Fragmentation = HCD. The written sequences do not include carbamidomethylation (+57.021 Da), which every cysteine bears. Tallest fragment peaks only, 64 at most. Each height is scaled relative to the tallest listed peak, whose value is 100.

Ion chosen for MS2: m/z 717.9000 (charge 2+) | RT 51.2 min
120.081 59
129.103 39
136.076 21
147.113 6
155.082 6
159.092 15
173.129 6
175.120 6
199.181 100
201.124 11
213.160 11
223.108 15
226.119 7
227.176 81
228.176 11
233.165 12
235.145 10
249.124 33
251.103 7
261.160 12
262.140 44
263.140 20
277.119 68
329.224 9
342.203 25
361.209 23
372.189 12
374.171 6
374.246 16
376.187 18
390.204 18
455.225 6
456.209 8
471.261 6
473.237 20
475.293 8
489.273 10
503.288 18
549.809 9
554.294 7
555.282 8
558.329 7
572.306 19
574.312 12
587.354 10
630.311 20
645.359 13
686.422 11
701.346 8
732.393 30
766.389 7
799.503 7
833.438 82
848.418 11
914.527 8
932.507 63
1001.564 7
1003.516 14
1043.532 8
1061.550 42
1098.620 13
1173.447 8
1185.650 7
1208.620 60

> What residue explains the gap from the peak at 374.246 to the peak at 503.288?
gap=129.042; residue=glutamate (E); residue mass=129.043

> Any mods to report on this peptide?
Negative.

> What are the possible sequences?
1. LLFEVTSANVVKD 99%

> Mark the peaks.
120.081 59 imm(F)
129.103 39 none
136.076 21 none
147.113 6 none
155.082 6 none
159.092 15 none
173.129 6 int(VT-CO)
175.120 6 none
199.181 100 a2
201.124 11 int(VT)
213.160 11 none
223.108 15 none
226.119 7 none
227.176 81 b2
228.176 11 none
233.165 12 int(LF-CO)
235.145 10 none
249.124 33 int(FE-CO)
251.103 7 none
261.160 12 int(LF)
262.140 44 y2
263.140 20 none
277.119 68 int(FE)
329.224 9 none
342.203 25 none
361.209 23 y3
372.189 12 int(SANV)
374.171 6 int(TSAN)
374.246 16 b3
376.187 18 int(FEV)
390.204 18 int(LFE)
455.225 6 none
456.209 8 none
471.261 6 none
473.237 20 none
475.293 8 a4
489.273 10 int(LFEV)
503.288 18 b4
549.809 9 none
554.294 7 none
555.282 8 none
558.329 7 none
572.306 19 none
574.312 12 none
587.354 10 none
630.311 20 none
645.359 13 y6
686.422 11 none
701.346 8 none
732.393 30 y7
766.389 7 none
799.503 7 none
833.438 82 y8
848.418 11 none
914.527 8 none
932.507 63 y9
1001.564 7 none
1003.516 14 none
1043.532 8 y10-H2O
1061.550 42 y10
1098.620 13 none
1173.447 8 none
1185.650 7 none
1208.620 60 y11